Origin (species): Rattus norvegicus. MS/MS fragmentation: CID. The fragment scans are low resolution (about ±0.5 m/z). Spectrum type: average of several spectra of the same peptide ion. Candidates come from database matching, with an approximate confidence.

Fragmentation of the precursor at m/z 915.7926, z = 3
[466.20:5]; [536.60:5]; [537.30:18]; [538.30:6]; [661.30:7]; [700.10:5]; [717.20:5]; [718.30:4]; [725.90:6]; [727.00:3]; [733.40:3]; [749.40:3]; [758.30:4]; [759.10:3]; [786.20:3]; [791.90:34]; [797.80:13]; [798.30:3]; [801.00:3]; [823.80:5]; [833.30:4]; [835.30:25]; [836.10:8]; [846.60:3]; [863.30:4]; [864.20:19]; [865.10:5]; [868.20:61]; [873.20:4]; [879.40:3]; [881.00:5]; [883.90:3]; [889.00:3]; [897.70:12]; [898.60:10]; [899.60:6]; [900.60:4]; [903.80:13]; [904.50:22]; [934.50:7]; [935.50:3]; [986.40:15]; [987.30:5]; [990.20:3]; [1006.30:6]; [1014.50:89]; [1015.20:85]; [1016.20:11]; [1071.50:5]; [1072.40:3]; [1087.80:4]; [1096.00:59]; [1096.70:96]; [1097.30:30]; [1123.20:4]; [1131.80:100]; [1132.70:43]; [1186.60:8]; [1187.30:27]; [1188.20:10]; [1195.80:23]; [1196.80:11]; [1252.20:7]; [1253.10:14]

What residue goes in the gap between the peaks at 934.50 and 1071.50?
The residue mass of histidine (H) is 137.06, which matches the gap of 137.00.

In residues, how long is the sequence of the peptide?
Length: 23 residues.

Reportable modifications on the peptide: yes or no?
Negative.

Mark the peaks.
y19++ (1131.80), y17++ (1014.50), y18++ (1096.00), y21+++ (835.30), y20++ (1195.80), b8 (904.50), y14++ (864.20), b5-H2O (537.30), y16++ (986.40), y20+++ (797.80), b15-H2O++ (897.70), y8 (934.50), y21++ (1252.20), y12++ (725.90), y9 (1071.50), y6 (749.40), y9 iso1 (1072.40), y8 iso1 (935.50)

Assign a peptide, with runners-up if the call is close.
ELLQAYGEDYIEHLHGQFLNSLR 99%

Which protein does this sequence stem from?
11-beta-hydroxysteroid dehydrogenase type 2 (Hsd11b2, P50233), residues 290 to 312.

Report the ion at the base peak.
For m/z 1131.80, the assignment is y19++: the last 19 residues (AYGEDYIEHLHGQFLNSLR), charge 2+.